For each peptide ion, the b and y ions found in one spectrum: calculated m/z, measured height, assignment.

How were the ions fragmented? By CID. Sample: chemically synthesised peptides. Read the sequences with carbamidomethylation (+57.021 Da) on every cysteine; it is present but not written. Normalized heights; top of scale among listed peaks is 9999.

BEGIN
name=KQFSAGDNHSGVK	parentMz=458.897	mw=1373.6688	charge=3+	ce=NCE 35
m/z	intensità	assegnazione
129.084	109	b2^2+
147.113	535	y1
246.134	62	b4^2+
246.181	62	y2
257.161	192	b2
264.150	395	y5^2+
303.203	420	y3
310.164	80	b6^2+
321.172	3032	y6^2+
378.685	244	y7^2+
390.235	1250	y4
404.229	425	b3
407.196	565	y8^2+
424.698	183	b8^2+
442.715	932	y9^2+
486.231	1539	y10^2+
491.261	148	b4
493.228	860	b9^2+
527.294	563	y5
536.744	425	b10^2+
559.765	4404	y11^2+
562.298	387	b5
565.255	786	b11^2+
614.789	9999	b12^2+
619.320	107	b6
623.794	4741	y12^2+
641.337	442	y6
734.347	1316	b7
756.363	145	y7
813.385	401	y8
848.390	229	b8
884.422	211	y9
971.454	431	y10
985.449	37	b9
1072.481	23	b10
1118.522	10	y11
1129.502	12	b11
END

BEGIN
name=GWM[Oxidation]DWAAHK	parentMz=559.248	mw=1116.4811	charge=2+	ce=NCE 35
m/z	intensità	assegnazione
244.108	5092	b2
284.172	4870	y2
306.666	285	y5^2+
355.209	6606	y3
364.180	390	y6^2+
391.143	1704	b3
426.246	4909	y4
437.697	9999	y7^2+
486.195	3413	b8^2+
506.170	5053	b4
612.325	7997	y5
692.250	2074	b5
727.352	8720	y6
763.287	2258	b6
834.324	1798	b7
874.388	9433	y7
971.383	4785	b8
1060.467	192	y8
END

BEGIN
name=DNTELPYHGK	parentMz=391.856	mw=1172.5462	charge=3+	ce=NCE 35
m/z	intensità	assegnazione
147.113	348	y1
171.100	671	y3^2+
204.134	957	y2
230.077	7192	b2
301.158	4013	y5^2+
331.125	1104	b3
341.193	1473	y3
357.700	9999	y6^2+
422.222	5478	y7^2+
460.167	571	b4
504.257	1167	y4
529.767	834	y9^2+
573.251	322	b5
601.309	2612	y5
670.304	122	b6
714.393	1158	y6
843.436	134	y7
END

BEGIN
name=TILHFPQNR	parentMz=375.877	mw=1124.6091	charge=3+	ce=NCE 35
m/z	intensità	assegnazione
145.085	8	y2^2+
175.119	122	y1
209.114	3	y3^2+
215.139	906	b2
233.145	16	b4^2+
257.640	160	y4^2+
289.162	41	y2
306.679	64	b5^2+
328.223	9	b3
331.174	151	y5^2+
355.205	57	b6^2+
399.704	237	y6^2+
417.220	46	y3
419.235	20	b7^2+
456.246	9999	y7^2+
465.282	83	b4
476.256	18	b8^2+
512.788	562	y8^2+
514.273	322	y4
612.350	41	b5
661.342	276	y5
798.401	1	y6
END

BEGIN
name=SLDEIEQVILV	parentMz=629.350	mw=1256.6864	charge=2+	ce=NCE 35
m/z	intensità	assegnazione
201.123	276	b2
231.170	3311	y2
316.150	72	b3
344.254	925	y3
443.323	591	y4
445.193	588	b4
558.277	3066	b5
571.381	7757	y5
687.320	1604	b6
700.424	3130	y6
813.508	418	y7
815.378	1219	b7
914.447	2449	b8
942.551	270	y8
1027.531	9999	b9
1140.615	2524	b10
END

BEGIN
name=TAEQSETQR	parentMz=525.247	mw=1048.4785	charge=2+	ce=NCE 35
m/z	intensità	assegnazione
173.092	2170	b2
175.119	3022	y1
267.138	928	y4^2+
302.135	639	b3
303.178	1225	y2
404.225	6620	y3
430.193	9999	b4
439.204	7016	y7^2+
474.723	5239	y8^2+
533.268	2776	y4
620.300	7787	y5
748.358	4462	y6
875.374	1786	b8
877.401	3950	y7
END

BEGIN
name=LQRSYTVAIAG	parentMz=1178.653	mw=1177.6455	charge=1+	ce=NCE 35
m/z	intensità	assegnazione
398.251	1182	b3
430.266	75	y5
485.283	1152	b4
531.314	155	y6
648.346	1091	b5
694.377	80	y7
749.394	831	b6
781.409	698	y8
848.462	3923	b7
919.500	5434	b8
937.510	4355	y9
1032.584	6762	b9
1065.569	763	y10
1103.621	9999	b10
END